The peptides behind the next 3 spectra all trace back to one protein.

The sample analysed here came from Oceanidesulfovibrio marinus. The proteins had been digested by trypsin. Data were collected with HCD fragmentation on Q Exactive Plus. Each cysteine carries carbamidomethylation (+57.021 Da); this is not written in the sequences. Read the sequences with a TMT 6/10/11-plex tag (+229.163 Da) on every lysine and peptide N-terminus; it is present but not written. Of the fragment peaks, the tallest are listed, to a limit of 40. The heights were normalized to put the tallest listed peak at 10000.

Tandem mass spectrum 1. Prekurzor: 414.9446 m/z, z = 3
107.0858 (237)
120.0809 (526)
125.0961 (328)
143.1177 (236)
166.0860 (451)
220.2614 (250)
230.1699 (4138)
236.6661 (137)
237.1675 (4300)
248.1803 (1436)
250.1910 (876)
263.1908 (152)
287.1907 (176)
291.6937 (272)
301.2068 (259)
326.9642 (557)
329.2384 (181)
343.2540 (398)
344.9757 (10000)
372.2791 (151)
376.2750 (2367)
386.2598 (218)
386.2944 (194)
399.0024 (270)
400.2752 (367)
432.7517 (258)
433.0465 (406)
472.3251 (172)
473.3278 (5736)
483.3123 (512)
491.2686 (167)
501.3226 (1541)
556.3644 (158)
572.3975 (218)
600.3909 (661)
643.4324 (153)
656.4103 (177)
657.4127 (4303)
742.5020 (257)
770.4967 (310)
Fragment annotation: y1 +K = 376.2750, y2 +P = 473.3278, y2 2+ = 237.1675, y4 +GL = 643.4324, y5 +V = 742.5020, b1 +G = 287.1907, b2 +L = 400.2752, b3 +T = 501.3226, b4 +V = 600.3909, b5 +G = 657.4127, b6 +L = 770.4967, b3-H2O = 483.3123, a2 = 372.2791, a4 = 572.3975, cleaved tag = 230.1699
Best match: GLTVGLPK
Probability: 0.99

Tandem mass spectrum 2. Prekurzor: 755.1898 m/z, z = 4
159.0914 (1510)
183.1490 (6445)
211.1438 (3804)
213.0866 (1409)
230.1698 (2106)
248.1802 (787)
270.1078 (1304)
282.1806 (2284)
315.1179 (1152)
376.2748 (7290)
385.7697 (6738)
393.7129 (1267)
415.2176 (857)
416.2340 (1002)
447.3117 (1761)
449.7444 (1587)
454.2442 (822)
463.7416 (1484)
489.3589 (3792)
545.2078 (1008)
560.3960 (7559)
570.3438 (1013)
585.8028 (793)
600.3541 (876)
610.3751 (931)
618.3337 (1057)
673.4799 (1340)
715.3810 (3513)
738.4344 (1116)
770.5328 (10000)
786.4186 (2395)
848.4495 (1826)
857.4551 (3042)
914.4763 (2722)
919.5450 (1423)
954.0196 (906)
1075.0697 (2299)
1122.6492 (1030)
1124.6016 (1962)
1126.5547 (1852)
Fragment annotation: y1 +K = 376.2748, y2 +I = 489.3589, y3 +A = 560.3960, y4 +I = 673.4799, y5 +P = 770.5328, y5 2+ = 385.7697, b2 +AD = 416.2340, b4 +AL = 600.3541, b5 +D = 715.3810, b6 +A = 786.4186, b7 +A = 857.4551, b8 +G = 914.4763, b10 +PD = 1126.5547, b13 2+ +PDK = 848.4495, b17 2+ = 1075.0697, b18 2+ +V = 1124.6016, int. PL-CO = 183.1490, int. PL = 211.1438, int. PD = 213.0866, int. GPD = 270.1078, int. PIA = 282.1806, int. PLWG = 454.2442, int. PDK = 570.3438, imm W = 159.0914, cleaved tag = 230.1698
Best match: ADALDAAGPDPDKPLWGVPIAIK
Probability: 0.99

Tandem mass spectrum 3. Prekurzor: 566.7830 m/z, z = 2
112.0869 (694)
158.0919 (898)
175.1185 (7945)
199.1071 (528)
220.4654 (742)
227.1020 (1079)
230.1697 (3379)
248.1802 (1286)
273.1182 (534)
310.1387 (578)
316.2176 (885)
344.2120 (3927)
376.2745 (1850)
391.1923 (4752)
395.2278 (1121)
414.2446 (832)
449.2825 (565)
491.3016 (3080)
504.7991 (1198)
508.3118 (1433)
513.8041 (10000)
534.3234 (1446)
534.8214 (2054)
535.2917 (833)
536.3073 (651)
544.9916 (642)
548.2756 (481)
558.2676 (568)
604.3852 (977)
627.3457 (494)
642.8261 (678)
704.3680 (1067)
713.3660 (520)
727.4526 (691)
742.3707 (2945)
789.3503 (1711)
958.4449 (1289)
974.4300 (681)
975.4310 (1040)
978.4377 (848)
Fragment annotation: y1 +R = 175.1185, y3 +TD = 391.1923, y6 +PWD = 789.3503, b1 +N = 344.2120, b3 +PW = 627.3457, b4 +D = 742.3707, b6 +TD = 958.4449, y1-NH3 = 158.0919, y2-NH3 = 273.1182, a1 = 316.2176, parent-NH3 2+ = 558.2676, imm R-NH3 = 112.0869, cleaved tag = 230.1697
Best match: NPWDTDR
Probability: 0.95

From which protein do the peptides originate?
Glutamyl-tRNA(Gln) amidotransferase subunit A (gatA, A0ABX6NMF5).

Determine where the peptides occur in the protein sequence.
ADALDAAGPDPDKPLWGVPIAIK (56-78), NPWDTDR (142-148), GLTVGLPK (259-266).

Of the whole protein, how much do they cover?
A total of 38 of 490 residues (8%).